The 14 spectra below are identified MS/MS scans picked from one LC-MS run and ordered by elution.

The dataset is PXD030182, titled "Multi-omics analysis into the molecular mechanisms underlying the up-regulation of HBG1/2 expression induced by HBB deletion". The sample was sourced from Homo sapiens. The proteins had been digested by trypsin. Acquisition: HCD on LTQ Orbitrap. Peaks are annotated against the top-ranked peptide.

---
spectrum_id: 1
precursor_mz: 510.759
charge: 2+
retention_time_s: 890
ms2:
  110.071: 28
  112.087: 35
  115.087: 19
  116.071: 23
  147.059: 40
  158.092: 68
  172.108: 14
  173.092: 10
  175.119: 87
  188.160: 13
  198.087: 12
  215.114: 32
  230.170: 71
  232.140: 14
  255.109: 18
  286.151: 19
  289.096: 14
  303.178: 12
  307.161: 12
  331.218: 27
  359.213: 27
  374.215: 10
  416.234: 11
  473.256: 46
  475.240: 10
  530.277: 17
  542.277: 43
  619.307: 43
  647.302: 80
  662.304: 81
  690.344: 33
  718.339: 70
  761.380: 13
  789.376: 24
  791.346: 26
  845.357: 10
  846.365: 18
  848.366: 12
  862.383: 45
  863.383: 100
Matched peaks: 175.119 (y1 +R); 232.140 (y2 +G); 303.178 (y3 +A); 374.215 (y4 +A); 662.304 (y7 +GGC[+71.0371]); 359.213 (b1 +[+229.1629]-E); 416.234 (b2 +G); 473.256 (b3 +G); 647.302 (b4 +C[+71.0371]); 718.339 (b5 +A); 789.376 (b6 +A); 158.092 (y1-NH3); 215.114 (y2-NH3); 286.151 (y3-NH3); 331.218 (a1); 619.307 (a4); 690.344 (a5); 761.380 (a6); 289.096 (int. GGC[+71.0371]); 112.087 (immonium R-NH3); 230.170 (cleaved tag)
Best match: [+229.1629]-EGGC[+71.0371]AAGR, good, 90%

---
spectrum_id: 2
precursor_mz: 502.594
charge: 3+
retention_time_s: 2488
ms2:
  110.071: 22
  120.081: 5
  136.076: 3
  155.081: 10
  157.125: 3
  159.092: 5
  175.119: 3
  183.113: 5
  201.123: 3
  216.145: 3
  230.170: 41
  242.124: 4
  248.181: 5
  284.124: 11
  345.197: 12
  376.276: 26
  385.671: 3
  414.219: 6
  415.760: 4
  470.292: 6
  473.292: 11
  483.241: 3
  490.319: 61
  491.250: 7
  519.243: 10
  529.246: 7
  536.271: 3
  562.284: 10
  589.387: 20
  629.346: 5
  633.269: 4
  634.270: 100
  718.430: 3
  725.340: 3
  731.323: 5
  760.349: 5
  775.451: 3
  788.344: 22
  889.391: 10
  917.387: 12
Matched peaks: 376.276 (y1 +K[+229.1629]); 490.319 (y2 +N); 589.387 (y3 +V); 718.430 (y4 +E); 775.451 (y5 +G); 345.197 (b1 +[+229.1629]-D); 519.243 (b2 +C[+71.0371]); 634.270 (b3 +D); 731.323 (b4 +P); 788.344 (b5 +G); 917.387 (b6 +E); 473.292 (y2-NH3); 491.250 (a2); 760.349 (a5); 889.391 (a6); 155.081 (int. PG); 284.124 (int. PGE); 230.170 (cleaved tag)
Best match: [+229.1629]-DC[+71.0371]DPGEVNK[+229.1629], good, 90%

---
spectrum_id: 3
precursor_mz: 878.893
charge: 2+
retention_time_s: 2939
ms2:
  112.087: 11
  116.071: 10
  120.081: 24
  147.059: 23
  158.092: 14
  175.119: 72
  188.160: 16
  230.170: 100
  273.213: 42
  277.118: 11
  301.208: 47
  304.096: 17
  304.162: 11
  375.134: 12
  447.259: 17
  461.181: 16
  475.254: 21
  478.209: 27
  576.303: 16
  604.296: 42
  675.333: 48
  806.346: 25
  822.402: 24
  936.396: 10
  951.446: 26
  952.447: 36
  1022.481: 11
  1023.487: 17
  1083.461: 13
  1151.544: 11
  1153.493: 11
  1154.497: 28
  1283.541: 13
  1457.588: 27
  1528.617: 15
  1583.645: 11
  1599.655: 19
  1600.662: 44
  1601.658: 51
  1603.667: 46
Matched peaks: 175.119 (y1 +R); 304.162 (y2 +E); 478.209 (y3 +C[+71.0371]); 806.346 (y6 +AQE); 1153.493 (y9 +AFE); 301.208 (b1 +[+229.1629]-A); 475.254 (b2 +C[+71.0371]); 604.296 (b3 +E); 675.333 (b4 +A); 822.402 (b5 +F); 951.446 (b6 +E); 1022.481 (b7 +A); 158.092 (y1-NH3); 461.181 (y3-NH3); 273.213 (a1); 447.259 (a2); 576.303 (a3); 277.118 (int. FE); 304.096 (int. C[+71.0371]E); 375.134 (int. C[+71.0371]EA); 112.087 (immonium R-NH3); 120.081 (immonium F); 230.170 (cleaved tag)
Best match: [+229.1629]-AC[+71.0371]EAFEAQEC[+71.0371]ER, good, 90%

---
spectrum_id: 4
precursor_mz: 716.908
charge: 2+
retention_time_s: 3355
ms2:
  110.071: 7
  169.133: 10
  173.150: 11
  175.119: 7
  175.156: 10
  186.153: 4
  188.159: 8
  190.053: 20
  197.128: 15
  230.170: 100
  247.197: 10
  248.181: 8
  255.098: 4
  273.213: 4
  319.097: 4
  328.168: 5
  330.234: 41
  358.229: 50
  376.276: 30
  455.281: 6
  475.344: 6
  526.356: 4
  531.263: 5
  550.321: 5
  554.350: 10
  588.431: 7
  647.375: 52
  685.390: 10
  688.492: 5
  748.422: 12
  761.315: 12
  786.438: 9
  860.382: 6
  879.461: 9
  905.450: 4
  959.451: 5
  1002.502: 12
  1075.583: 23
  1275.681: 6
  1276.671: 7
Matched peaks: 376.276 (y1 +K[+229.1629]); 550.321 (y2 +C[+71.0371]); 647.375 (y3 +P); 748.422 (y4 +T); 879.461 (y5 +M); 1075.583 (y7 +PV); 358.229 (b1 +[+229.1629]-Q); 455.281 (b2 +P); 554.350 (b3 +V); 685.390 (b4 +M); 786.438 (b5 +T); 330.234 (a1); 526.356 (a3); 169.133 (int. PV-CO); 197.128 (int. PV); 328.168 (int. PVM); 230.170 (cleaved tag)
Best match: [+229.1629]-QPVMTPC[+71.0371]K[+229.1629], good, 90%

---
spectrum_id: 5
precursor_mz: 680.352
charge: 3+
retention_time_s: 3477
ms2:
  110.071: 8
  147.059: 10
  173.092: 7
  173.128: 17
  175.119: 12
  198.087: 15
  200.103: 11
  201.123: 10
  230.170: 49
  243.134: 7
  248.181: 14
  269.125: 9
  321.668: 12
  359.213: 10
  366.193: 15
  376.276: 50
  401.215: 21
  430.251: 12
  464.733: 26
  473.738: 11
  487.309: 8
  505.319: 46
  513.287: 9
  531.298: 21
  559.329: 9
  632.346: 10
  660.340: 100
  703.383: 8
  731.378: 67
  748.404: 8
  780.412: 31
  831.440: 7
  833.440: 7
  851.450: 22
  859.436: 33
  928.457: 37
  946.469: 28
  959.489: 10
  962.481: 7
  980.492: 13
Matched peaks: 376.276 (y1 +K[+229.1629]); 505.319 (y2 +E); 780.412 (y4 +TC[+71.0371]); 851.450 (y5 +A); 980.492 (y6 +E); 359.213 (b1 +[+229.1629]-E); 430.251 (b2 +A); 531.298 (b3 +T); 660.340 (b4 +E); 731.378 (b5 +A); 859.436 (b6 +Q); 946.469 (b7 +S); 487.309 (y2-H2O); 833.440 (y5-H2O); 962.481 (y6-H2O); 513.287 (b3-H2O); 928.457 (b7-H2O); 632.346 (a4); 703.383 (a5); 831.440 (a6); 173.092 (int. AT); 173.128 (int. SL-CO); 200.103 (int. AQ); 201.123 (int. SL); 243.134 (int. LE); 230.170 (cleaved tag)
Best match: [+229.1629]-EATEAQSLEATC[+71.0371]EK[+229.1629], good, 90%

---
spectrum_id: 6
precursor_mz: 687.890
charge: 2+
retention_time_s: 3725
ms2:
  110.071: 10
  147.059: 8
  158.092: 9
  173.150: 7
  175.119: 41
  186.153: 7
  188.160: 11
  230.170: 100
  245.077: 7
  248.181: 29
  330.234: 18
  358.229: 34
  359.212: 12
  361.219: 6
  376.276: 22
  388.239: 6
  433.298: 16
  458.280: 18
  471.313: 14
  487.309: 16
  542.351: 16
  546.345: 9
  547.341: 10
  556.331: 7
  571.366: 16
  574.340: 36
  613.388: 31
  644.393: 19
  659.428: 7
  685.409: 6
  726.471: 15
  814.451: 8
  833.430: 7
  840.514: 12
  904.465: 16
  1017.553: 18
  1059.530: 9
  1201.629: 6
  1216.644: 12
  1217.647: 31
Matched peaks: 175.119 (y1 +R); 361.219 (y3 +SV); 833.430 (y7); 904.465 (y8 +A); 1017.553 (y9 +L); 358.229 (b1 +[+229.1629]-Q); 471.313 (b2 +L); 542.351 (b3 +A); 613.388 (b4 +A); 726.471 (b5 +L); 840.514 (b6 +N); 158.092 (y1-NH3); 330.234 (a1); 230.170 (cleaved tag)
Best match: [+229.1629]-QLAALNC[+71.0371]SVR, good, 90%
Apparently also in the isolation window: (tmt)-EVLNEEDEVQPNGK(tmt) (3+), giving 376.276 (y1); 433.298 (y2); 458.280 (b2); 547.341 (y3); 571.366 (b3); 644.393 (y4); 685.409 (b4); 814.451 (b5)

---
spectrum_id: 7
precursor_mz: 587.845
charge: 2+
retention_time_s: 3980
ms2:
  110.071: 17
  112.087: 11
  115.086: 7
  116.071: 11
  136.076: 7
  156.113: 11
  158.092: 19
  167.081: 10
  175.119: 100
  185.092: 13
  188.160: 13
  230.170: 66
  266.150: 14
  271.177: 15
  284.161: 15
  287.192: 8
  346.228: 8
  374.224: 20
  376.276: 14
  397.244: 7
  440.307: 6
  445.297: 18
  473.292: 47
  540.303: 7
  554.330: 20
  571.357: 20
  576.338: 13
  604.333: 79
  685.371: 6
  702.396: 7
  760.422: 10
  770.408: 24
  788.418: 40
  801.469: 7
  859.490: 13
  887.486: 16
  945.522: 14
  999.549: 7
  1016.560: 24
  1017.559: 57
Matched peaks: 175.119 (y1 +R); 571.357 (y5); 702.396 (y6 +M); 801.469 (y7 +V); 287.192 (b1 +(tmt)-G); 374.224 (b2 +S); 473.292 (b3 +V); 604.333 (b4 +M); 788.418 (b6 +PS); 887.486 (b7 +V); 158.092 (y1-NH3); 271.177 (y2-NH3); 554.330 (y5-NH3); 685.371 (y6-NH3); 770.408 (b6-H2O); 346.228 (a2); 445.297 (a3); 576.338 (a4); 760.422 (a6); 859.490 (a7); 167.081 (int. PS-H2O); 185.092 (int. PS); 266.150 (int. PSV-H2O); 284.161 (int. PSV); 397.244 (int. PSVI); 112.087 (immonium R-NH3); 230.170 (cleaved tag)
Best match: (tmt)-GSVMPSVIR, firm, 99%
Mods: a TMT 6/10/11-plex tag on the N-terminus
Cleavages seen: 7 of 8

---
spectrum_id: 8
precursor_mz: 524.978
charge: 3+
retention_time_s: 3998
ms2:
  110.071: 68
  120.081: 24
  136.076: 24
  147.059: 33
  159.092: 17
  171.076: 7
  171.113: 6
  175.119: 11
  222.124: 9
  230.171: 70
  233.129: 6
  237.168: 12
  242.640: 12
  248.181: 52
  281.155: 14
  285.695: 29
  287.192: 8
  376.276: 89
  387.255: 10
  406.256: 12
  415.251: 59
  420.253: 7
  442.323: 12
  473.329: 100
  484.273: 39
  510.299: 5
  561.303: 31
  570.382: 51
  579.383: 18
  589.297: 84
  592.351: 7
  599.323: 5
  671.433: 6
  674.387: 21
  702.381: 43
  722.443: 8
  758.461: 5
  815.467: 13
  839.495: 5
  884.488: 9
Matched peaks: 376.276 (y1 +K[+229.1629]); 473.329 (y2 +P); 237.168 (y2++); 570.382 (y3 +P); 285.695 (y3++); 671.433 (y4 +T); 758.461 (y5 +S); 287.192 (b1 +[+229.1629]-G); 415.251 (b2 +Q); 589.297 (b3 +C[+71.0371]); 702.381 (b4 +I); 815.467 (b5 +L); 884.488 (b6-H2O); 387.255 (a2); 561.303 (a3); 674.387 (a4); 230.171 (cleaved tag)
Best match: [+229.1629]-GQC[+71.0371]ILSTPPK[+229.1629], good, 90%

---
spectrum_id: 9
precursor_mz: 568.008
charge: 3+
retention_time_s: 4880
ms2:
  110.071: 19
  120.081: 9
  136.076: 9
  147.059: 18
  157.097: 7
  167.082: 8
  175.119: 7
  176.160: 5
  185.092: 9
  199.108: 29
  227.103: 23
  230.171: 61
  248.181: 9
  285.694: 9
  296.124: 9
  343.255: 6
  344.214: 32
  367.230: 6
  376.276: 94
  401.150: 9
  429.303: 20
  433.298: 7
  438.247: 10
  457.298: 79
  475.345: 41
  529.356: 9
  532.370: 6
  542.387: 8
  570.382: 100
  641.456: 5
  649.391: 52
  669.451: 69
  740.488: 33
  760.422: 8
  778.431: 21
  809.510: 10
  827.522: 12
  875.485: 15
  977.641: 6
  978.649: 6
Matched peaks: 376.276 (y1 +K[+229.1629]); 475.345 (y2 +V); 649.391 (y3 +C[+71.0371]); 778.431 (y4 +E); 875.485 (y5 +P); 438.247 (y5++); 344.214 (b1 +[+229.1629]-N); 457.298 (b2 +I); 570.382 (b3 +L); 669.451 (b4 +V); 740.488 (b5 +A); 827.522 (b6 +S); 760.422 (y4-H2O); 809.510 (b6-H2O); 429.303 (a2); 542.387 (a3); 641.456 (a4); 157.097 (int. SP-CO); 167.082 (int. SP-H2O); 185.092 (int. SP); 199.108 (int. PE-CO); 227.103 (int. PE); 401.150 (int. PEC[+71.0371]); 230.171 (cleaved tag)
Best match: [+229.1629]-NILVASPEC[+71.0371]VK[+229.1629], good, 90%

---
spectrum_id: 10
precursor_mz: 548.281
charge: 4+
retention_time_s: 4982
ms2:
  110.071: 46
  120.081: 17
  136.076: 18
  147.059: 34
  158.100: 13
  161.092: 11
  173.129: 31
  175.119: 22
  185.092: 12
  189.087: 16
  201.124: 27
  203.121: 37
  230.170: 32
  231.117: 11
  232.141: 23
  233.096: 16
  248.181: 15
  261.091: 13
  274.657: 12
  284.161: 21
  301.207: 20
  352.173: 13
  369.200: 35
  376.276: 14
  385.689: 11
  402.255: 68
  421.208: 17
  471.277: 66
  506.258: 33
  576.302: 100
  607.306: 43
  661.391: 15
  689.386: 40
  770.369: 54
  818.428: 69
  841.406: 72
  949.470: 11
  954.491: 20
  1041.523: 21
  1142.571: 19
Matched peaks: 175.119 (y1 +R); 232.141 (y2 +G); 369.200 (y3 +H); 506.258 (y4 +H); 607.306 (y5 +T); 770.369 (y6 +Y); 385.689 (y6++); 841.406 (y7 +A); 421.208 (y7++); 954.491 (y8 +L); 1041.523 (y9 +S); 1142.571 (y10 +T); 301.207 (b1 +[+229.1629]-A); 402.255 (b2 +T); 576.302 (b3 +C[+71.0371]); 689.386 (b4 +I); 818.428 (b5 +E); 949.470 (b6 +M); 352.173 (y3-NH3); 661.391 (a4); 161.092 (int. TS-CO); 173.129 (int. VT-CO); 189.087 (int. TS); 201.124 (int. VT); 203.121 (int. MV-CO); 231.117 (int. MV); 233.096 (int. EM-CO); 261.091 (int. EM); 110.071 (immonium H); 136.076 (immonium Y); 230.170 (cleaved tag)
Best match: [+229.1629]-ATC[+71.0371]IEMVTSLAYTHHGR, good, 90%

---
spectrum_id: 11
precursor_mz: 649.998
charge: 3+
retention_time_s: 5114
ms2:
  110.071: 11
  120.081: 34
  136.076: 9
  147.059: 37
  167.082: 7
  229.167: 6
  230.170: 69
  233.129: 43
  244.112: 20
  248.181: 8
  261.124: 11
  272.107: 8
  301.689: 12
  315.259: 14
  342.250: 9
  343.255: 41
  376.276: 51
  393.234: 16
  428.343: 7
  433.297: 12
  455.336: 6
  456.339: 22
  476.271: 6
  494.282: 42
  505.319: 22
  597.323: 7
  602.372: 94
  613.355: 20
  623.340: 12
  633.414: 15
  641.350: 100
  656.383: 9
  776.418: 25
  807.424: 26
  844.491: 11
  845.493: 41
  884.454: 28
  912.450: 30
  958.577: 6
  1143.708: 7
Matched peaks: 376.276 (y1 +K[+229.1629]); 505.319 (y2 +E); 602.372 (y3 +P); 301.689 (y3++); 776.418 (y4 +C[+71.0371]); 393.234 (b1 +[+229.1629]-Y); 494.282 (b2 +T); 641.350 (b3 +F); 912.450 (b5 +PC[+71.0371]); 476.271 (b2-H2O); 623.340 (b3-H2O); 613.355 (a3); 884.454 (a5); 233.129 (int. PY-CO); 244.112 (int. PC[+71.0371]-CO); 261.124 (int. PY); 272.107 (int. PC[+71.0371]); 120.081 (immonium F); 136.076 (immonium Y); 230.170 (cleaved tag)
Best match: [+229.1629]-YTFPC[+71.0371]PYC[+71.0371]PEK[+229.1629], good, 90%

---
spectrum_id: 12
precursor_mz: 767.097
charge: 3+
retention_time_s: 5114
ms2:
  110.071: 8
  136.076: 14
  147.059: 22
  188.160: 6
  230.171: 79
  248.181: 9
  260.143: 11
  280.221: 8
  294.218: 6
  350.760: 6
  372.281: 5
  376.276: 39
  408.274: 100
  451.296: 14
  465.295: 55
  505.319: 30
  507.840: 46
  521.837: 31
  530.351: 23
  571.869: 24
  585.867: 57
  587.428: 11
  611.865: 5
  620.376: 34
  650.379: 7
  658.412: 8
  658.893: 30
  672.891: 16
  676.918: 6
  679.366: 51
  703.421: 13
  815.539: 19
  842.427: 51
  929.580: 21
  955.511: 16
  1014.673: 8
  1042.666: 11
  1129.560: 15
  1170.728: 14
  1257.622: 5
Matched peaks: 376.276 (y1 +K[+229.1629]); 505.319 (y2 +E); 679.366 (y3 +C[+71.0371]); 842.427 (y4 +Y); 955.511 (y5 +L); 1129.560 (y6 +C[+71.0371]); 1257.622 (y7 +Q); 587.428 (b1 +[+229.1629]-K[+229.1629]); 294.218 (b1++); 350.760 (b2++ +L); 815.539 (b3 +D); 408.274 (b3++); 929.580 (b4 +N); 465.295 (b4++); 1042.666 (b5 +L); 521.837 (b5++); 1170.728 (b6 +Q); 585.867 (b6++); 672.891 (b7++ +C[+71.0371]); 1014.673 (a5); 136.076 (immonium Y); 230.171 (cleaved tag)
Best match: [+229.1629]-K[+229.1629]LDNLQC[+71.0371]LYC[+71.0371]EK[+229.1629], good, 90%

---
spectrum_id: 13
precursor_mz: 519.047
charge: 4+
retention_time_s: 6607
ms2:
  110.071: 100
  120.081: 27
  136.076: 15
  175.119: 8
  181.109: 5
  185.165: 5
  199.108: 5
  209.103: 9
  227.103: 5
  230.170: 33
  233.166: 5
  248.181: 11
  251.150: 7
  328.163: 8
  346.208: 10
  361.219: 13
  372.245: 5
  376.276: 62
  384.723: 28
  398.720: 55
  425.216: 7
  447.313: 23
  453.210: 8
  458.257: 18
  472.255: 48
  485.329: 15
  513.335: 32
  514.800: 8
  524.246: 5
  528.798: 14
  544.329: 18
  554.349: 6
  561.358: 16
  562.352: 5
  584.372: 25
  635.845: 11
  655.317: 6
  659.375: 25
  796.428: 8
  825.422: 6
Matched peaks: 376.276 (y1 +K[+229.1629]); 447.313 (y2 +A); 561.358 (y3 +N); 372.245 (b2 +[+229.1629]-AA); 485.329 (b3 +L); 659.375 (b4 +C[+71.0371]); 796.428 (b5 +H); 398.720 (b5++); 472.255 (b6++ +F); 528.798 (b7++ +I); 635.845 (b9++ +VD); 544.329 (y3-NH3); 110.071 (immonium H); 120.081 (immonium F); 230.170 (cleaved tag)
Best match: [+229.1629]-AALC[+71.0371]HFIVDELNAK[+229.1629], good, 90%

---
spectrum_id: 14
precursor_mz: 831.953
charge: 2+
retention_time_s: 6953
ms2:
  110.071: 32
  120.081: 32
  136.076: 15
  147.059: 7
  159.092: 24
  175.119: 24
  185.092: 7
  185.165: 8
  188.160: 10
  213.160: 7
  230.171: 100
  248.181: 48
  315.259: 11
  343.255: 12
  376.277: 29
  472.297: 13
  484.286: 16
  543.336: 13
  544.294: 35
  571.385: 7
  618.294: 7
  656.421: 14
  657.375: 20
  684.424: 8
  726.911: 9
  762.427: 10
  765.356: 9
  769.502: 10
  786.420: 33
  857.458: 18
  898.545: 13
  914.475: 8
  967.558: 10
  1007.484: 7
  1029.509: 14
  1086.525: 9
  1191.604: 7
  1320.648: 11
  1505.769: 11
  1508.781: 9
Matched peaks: 175.119 (y1 +R); 765.356 (y6); 1007.484 (y8 +LE); 1191.604 (y10 +AI); 1320.648 (y11 +E); 343.255 (b1 +[+229.1629]-I); 472.297 (b2 +E); 543.336 (b3 +A); 656.421 (b4 +I); 769.502 (b5 +L); 898.545 (b6 +E); 315.259 (a1); 230.171 (cleaved tag)
Best match: [+229.1629]-IEAILEC[+71.0371]LSSER, good, 90%